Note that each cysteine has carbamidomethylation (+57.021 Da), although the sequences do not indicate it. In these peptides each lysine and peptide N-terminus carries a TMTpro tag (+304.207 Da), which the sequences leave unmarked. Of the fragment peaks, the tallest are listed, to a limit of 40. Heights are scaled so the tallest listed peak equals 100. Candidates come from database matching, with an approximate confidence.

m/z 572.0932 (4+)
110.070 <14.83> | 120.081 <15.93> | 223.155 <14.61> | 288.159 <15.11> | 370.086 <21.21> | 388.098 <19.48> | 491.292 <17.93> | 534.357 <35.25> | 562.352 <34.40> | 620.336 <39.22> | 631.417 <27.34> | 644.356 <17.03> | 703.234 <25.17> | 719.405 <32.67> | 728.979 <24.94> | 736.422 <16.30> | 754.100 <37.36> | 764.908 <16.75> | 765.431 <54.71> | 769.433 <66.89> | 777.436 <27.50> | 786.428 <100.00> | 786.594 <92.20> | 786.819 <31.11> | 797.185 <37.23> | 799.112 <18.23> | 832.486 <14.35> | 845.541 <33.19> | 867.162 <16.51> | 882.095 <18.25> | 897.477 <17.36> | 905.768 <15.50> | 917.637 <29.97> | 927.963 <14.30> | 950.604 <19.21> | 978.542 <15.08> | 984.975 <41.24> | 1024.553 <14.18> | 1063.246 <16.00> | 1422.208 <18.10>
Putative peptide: WEVLIGSTHILTPT[Dehydrated]K
Estimated confidence: probable
Elemental formula: C95[13C]14H175N21[15N]4O27
Calculated monoisotopic mass: 2284.3440 Da
Precursor error: -0.1 ppm
Intensity explained: 16%
Backbone bonds with an ion: 6 of 14
Order not fixed by the main ion series: I5-I10, L11-P13, T14-K15
Peaks accounted for:
110.070 → immonium H
491.292 → b1
534.357 → y2
620.336 → b2
719.405 → b3
832.486 → b4
845.541 → y5

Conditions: The sample was sourced from Homo sapiens. The sample: run type: fraction series; material: spinal cord tissue; extract: high-pH reversed-phase peptide fraction; fraction: 43. The protein sample was treated with trypsin for digestion. Spectra were acquired by HCD fragmentation; the instrument was Orbitrap Astral.